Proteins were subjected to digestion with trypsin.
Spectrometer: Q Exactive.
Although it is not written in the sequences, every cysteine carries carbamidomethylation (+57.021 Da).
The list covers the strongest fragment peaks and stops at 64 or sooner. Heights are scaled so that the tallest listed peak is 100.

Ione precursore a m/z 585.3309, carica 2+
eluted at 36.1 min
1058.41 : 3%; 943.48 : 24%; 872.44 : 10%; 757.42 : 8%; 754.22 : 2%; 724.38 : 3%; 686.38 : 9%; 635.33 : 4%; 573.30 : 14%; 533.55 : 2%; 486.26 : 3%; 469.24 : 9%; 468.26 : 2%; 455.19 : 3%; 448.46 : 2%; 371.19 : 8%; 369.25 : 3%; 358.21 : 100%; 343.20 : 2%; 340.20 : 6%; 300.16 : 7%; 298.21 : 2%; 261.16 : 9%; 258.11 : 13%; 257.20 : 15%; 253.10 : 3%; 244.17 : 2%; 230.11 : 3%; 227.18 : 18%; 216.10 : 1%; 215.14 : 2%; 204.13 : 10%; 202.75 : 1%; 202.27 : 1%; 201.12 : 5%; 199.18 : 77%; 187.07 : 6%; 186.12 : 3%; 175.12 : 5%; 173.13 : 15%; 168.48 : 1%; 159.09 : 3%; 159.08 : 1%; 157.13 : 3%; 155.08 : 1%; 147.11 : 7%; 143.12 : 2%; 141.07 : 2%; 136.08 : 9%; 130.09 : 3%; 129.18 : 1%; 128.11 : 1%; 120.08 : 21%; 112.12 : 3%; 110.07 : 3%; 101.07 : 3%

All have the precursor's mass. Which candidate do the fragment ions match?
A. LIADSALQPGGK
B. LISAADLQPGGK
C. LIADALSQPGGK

C = LIADALSQPGGK. Matched b and y ions: 10 for A, 7 for B and 12 for C.

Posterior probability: 99%
Peak annotations: y4 = 358.21, a2 = 199.18, y10 = 943.48, b2 = 227.18, internal LS-28 = 173.13, y6 = 573.30, internal ADA = 258.11, y9 = 872.44, y2 = 204.13, y5-17 = 469.24, y3 = 261.16, y7 = 686.38, internal IADA = 371.19, y8 = 757.42, y1 = 147.11, internal IAD = 300.16, internal AD = 187.07, y4-18 = 340.20, internal LS = 201.12, imm Q = 101.07, y1-17 = 130.09, y5 = 486.26, y2-18 = 186.12, b3 = 298.21, internal AD-28 = 159.08, internal PG = 155.08, internal SQ = 216.10